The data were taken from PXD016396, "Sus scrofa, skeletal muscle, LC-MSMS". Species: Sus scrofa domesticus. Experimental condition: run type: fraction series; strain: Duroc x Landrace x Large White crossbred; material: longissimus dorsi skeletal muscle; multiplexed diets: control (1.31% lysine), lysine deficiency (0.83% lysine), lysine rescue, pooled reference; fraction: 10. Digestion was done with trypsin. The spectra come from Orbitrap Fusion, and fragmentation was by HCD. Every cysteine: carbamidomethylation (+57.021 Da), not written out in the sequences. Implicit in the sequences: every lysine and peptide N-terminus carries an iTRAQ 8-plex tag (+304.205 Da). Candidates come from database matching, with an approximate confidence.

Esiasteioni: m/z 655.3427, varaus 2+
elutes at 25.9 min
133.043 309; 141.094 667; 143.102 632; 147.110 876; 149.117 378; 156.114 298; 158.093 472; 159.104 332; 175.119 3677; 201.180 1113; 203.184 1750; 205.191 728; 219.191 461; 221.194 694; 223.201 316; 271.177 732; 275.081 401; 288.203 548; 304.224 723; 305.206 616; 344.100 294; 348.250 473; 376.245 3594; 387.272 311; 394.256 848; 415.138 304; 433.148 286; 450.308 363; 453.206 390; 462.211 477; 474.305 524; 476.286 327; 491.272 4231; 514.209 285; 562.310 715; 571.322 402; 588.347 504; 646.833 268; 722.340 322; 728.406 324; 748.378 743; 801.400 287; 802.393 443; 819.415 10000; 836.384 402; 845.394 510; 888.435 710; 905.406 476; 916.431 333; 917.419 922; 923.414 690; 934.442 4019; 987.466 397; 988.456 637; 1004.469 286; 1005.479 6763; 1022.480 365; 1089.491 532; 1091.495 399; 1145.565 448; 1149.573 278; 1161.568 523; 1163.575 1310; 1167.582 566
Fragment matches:
m/z 133.043: C(cam) immonium
m/z 158.093: y1-NH3
m/z 175.119: y1
m/z 271.177: y2-NH3
m/z 275.081: internal CN
m/z 288.203: y2
m/z 348.250: a1
m/z 376.245: b1
m/z 387.272: y3
m/z 433.148: internal ACNS
m/z 474.305: y4
m/z 491.272: b2
m/z 562.310: b3
m/z 571.322: y5-NH3
m/z 588.347: y5
m/z 646.833: p-NH3(2+)
m/z 722.340: b4
m/z 748.378: y6
m/z 801.400: y7-H2O
m/z 802.393: y7-NH3
m/z 819.415: y7
m/z 836.384: b5
m/z 905.406: b6-H2O
m/z 916.431: y8-H2O
m/z 917.419: y8-NH3
m/z 923.414: b6
m/z 934.442: y8
m/z 1004.469: b7-H2O
m/z 1022.480: b7
Peptide call: AN(+0.98)ACNSVIR
Confidence in the match: secure
Elemental formula: C46[13C]7H92N17[15N]O18S; Theoretical neutral mass: 1308.6763 Da; Precursor error: -4.2 ppm; Matched intensity: 58%; Residues whose order the peaks leave open: none